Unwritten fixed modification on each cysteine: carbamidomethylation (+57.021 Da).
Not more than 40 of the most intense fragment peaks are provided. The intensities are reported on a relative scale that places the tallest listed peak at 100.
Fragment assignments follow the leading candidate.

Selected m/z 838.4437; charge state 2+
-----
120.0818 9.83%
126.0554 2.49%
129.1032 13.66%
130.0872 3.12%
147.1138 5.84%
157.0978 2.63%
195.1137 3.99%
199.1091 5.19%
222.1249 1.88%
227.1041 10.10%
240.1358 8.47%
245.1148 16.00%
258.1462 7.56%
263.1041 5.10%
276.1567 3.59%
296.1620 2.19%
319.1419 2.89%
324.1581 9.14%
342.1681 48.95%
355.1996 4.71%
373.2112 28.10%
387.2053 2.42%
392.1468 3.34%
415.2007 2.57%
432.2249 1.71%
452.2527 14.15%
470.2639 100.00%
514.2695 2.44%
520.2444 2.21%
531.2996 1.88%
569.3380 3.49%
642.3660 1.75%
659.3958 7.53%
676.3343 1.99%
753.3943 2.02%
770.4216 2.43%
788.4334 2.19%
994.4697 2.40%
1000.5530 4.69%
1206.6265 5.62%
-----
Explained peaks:
y1 +K 147.11
y2 +E 276.16
y3 +P 373.21
y4 +P 470.26
y5 +V 569.34
y9 1000.55
b2 +GV 157.10
b6 676.33
b9 +GNF 994.47
b11 +LV 1206.63
y1-NH3 130.09
y2-H2O 258.15
y3-H2O 355.20
y4-H2O 452.25
b8-H2O²⁺ 415.20
a2 129.10
PP internal 195.11
PE-CO internal 199.11
PE internal 227.10
FD internal 263.10
GNF internal 319.14
PPE internal 324.16
FDE internal 392.15
GNFL internal 432.22
FDEK internal 520.24
F immonium 120.08
Best match: GVFDEKGNFLVPPEK [99%]
Mods: none
Elemental formula: C78H118N18O23
Share of listed intensity explained: 72%
Protein's organism: Homo sapiens
Residues the ladder does not order: G1-V2, F3-K6, G7-F9

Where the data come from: The sample under study is from Homo sapiens. Protease: trypsin. The peptide ions were fragmented by HCD.